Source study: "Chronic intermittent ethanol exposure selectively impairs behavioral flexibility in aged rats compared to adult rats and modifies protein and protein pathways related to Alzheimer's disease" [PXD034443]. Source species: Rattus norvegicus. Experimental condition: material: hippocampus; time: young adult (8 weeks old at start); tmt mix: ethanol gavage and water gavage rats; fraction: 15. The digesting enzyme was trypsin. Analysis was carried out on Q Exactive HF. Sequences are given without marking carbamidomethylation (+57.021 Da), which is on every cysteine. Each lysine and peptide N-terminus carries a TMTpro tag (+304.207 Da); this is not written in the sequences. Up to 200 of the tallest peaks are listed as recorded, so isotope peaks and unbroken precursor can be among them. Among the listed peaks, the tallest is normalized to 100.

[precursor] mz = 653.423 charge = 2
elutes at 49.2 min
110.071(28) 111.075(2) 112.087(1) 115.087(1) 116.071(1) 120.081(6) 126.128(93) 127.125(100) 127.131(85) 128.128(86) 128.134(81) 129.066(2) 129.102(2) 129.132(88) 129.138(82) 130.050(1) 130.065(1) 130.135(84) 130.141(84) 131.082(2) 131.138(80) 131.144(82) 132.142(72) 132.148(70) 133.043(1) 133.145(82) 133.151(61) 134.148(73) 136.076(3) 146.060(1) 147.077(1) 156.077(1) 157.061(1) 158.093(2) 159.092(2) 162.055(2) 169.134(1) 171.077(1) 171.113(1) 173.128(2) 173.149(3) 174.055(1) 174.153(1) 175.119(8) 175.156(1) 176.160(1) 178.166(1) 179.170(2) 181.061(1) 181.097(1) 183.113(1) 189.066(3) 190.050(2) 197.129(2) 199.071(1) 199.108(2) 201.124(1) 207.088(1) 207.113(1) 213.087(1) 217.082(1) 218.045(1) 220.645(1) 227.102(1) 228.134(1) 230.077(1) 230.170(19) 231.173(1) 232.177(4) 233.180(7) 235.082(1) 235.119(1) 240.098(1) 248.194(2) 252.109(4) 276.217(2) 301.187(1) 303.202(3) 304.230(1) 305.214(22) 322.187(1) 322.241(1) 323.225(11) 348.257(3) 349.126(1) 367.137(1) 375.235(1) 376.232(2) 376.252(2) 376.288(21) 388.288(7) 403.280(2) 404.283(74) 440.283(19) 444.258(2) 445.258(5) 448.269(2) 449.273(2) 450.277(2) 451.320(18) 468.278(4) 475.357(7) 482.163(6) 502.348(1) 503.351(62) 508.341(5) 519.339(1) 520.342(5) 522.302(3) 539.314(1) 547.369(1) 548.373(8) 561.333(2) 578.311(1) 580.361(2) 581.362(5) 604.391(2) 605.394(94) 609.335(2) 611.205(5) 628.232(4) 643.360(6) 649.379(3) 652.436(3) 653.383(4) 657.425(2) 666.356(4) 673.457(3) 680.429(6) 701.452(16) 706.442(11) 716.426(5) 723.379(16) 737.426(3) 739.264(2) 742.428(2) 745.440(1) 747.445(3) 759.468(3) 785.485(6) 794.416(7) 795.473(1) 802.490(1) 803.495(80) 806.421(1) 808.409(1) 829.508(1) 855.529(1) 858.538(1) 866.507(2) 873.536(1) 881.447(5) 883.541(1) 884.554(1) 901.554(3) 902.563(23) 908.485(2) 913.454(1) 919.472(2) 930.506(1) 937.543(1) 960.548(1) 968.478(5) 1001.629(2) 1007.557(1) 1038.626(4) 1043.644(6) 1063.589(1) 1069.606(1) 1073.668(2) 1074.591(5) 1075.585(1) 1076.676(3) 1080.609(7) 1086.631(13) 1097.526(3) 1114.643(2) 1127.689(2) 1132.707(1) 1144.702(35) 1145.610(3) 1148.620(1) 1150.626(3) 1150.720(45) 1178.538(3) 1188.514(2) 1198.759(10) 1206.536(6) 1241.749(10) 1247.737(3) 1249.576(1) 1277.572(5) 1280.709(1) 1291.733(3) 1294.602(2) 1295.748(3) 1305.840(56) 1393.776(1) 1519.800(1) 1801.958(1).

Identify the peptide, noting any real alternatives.
VVPTPGK
How sure: 99%

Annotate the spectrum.
tag reporter (127.13), y3+ (605.39), tag reporter (126.13), tag reporter (129.13), tag reporter (128.13), tag reporter (127.13), tag reporter (130.14), tag reporter (130.14), tag reporter (133.15), tag reporter (131.14), tag reporter (129.14), tag reporter (128.13), tag reporter (131.14), y5+ (803.50), b1+ (404.28), tag reporter (134.15), tag reporter (132.14), tag reporter (132.15), b2+ (503.35), tag reporter (133.15), parent+ (1305.84), y6+ (902.56), intact tag (305.21), a1+ (376.29), y1+ (451.32), b4+ (701.45), y4+ (706.44), a2+ (475.36), y5-H2O+ (785.49), y2+ (508.34), a4+ (673.46), PT internal (199.11), VP internal (197.13), b6+ (855.53), PT-H2O internal (181.10), VP-CO internal (169.13), PT-CO internal (171.11)

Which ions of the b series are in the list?
b1, b2, b4 and b6.

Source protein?
Nucleolin (Ncl, P13383), residues 103 to 109.

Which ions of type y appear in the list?
y1, y2, y3, y4, y5 and y6.